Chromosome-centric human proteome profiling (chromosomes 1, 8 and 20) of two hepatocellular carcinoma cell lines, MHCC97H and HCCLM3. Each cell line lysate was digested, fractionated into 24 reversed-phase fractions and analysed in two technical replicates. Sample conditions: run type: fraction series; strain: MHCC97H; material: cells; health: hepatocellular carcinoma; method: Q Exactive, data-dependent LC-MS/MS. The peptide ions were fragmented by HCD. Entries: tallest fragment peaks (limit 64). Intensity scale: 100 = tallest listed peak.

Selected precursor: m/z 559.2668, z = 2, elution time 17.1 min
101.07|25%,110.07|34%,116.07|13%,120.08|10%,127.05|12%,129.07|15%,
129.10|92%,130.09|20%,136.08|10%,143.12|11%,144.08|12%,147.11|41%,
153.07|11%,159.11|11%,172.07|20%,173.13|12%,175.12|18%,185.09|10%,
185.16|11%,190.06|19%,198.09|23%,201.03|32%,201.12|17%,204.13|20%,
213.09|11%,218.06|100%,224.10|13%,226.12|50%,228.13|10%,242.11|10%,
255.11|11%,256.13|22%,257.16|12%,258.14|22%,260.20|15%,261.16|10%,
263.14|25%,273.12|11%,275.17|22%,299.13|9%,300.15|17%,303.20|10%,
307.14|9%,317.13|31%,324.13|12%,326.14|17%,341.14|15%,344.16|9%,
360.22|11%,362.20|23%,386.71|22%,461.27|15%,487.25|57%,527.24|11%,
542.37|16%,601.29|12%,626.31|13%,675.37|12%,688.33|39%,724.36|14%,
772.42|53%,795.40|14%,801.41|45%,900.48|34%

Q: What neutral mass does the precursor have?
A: M = (m/z − 1.00728) × 2 = 1116.519 Da.

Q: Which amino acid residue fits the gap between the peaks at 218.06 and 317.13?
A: The gap is 99.07, which matches valine (V), residue mass 99.07.

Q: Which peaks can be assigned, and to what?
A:
147.11	y1 +K
275.17	y2 +Q
487.25	y4 +PD
601.29	y5 +N
688.33	y6 +S
801.41	y7 +L
900.48	y8 +V
218.06	b2 +GC(cam)
317.13	b3 +V
129.10	y1-H2O
130.09	y1-NH3
257.16	y2-H2O
258.14	y2-NH3
190.06	a2
299.13	int SNP
341.14	int PDQ
101.07	immonium Q

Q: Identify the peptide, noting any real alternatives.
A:
- GC(cam)VLSNPDQK, 99%

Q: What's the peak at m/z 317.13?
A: For m/z 317.13, the assignment is b3: the first 3 residues (GCV), charge 1+.